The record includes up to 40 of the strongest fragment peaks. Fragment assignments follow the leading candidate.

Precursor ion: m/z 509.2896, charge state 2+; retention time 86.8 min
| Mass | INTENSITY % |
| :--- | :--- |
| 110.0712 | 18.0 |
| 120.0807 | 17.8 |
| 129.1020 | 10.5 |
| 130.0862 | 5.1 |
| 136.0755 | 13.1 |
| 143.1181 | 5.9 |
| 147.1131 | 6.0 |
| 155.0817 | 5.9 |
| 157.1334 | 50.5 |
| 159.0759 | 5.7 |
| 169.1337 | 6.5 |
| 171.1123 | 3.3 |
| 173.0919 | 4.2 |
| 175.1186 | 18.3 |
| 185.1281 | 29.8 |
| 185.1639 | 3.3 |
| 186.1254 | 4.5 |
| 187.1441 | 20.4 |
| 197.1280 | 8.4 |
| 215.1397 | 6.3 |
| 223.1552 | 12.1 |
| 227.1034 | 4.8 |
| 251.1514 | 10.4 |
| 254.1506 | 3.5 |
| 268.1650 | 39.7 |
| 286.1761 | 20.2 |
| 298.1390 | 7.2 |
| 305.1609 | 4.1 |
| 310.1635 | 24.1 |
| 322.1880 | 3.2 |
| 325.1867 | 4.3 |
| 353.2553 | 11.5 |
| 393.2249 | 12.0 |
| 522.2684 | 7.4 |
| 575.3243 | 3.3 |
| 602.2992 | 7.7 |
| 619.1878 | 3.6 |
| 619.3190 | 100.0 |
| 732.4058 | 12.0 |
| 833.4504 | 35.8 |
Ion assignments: 175.12 = y1 | 322.19 = y2 | 393.22 = y3 | 522.27 = y4 | 619.32 = y5 | 310.16 = y5^2+ | 732.41 = y6 | 833.45 = y7 | 185.13 = b2 | 286.18 = b3 | 305.16 = y2-NH3 | 602.30 = y5-NH3 | 268.17 = b3-H2O | 157.13 = a2 | 187.14 = int. LT-CO | 197.13 = int. LT-H2O | 215.14 = int. LT | 227.10 = int. PE | 298.14 = int. PEA | 120.08 = imm. F
Interpretation: ALTLPEAFR [0.99]
Formula: C47H76N12O13
Intensity explained: 75%
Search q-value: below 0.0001
Species: Cupriavidus metallidurans
Order not shown by the fragments: A1-L2

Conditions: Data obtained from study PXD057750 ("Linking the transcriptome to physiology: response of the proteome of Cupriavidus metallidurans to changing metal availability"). Organism of origin: Cupriavidus metallidurans CH34. Sample details: medium: Tris-buffered mineral salt medium with sodium gluconate. The digest was prepared with trypsin. Measured on Orbitrap Exploris 480 (HCD).